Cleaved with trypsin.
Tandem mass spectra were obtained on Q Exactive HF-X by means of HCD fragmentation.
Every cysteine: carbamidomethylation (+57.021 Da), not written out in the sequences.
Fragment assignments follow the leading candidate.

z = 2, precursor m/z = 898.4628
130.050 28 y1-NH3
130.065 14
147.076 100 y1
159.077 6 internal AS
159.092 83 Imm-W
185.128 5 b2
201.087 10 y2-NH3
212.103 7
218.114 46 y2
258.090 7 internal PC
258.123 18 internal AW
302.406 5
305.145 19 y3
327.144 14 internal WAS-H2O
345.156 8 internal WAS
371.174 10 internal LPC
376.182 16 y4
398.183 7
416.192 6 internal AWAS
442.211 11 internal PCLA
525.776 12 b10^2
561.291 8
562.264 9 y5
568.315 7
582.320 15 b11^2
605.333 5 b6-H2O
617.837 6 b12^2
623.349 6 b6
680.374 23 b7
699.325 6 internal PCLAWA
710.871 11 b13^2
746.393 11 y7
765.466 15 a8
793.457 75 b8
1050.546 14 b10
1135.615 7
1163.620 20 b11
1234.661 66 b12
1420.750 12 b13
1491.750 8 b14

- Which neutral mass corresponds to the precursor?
  1794.911 Da, obtained as 2 × (m/z − 1.00728).

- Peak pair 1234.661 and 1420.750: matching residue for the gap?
  The spacing of 186.089 matches tryptophan (W), whose residue mass is 186.079.

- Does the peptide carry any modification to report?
  The answer is no.

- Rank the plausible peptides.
  LAVTTHGLPCLAWASAQ
ID confidence: firm, 99%

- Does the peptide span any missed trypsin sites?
  There are none.

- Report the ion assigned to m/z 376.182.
  m/z 376.182 is identified as y4, representing the last 4 residues (ASAQ), charge 1+.

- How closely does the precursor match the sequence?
  m/z calculated: 898.4616. Resulting error: +1.3 ppm.

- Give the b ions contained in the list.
  b2, b6, b7, b8, b10, b11, b12, b13 and b14.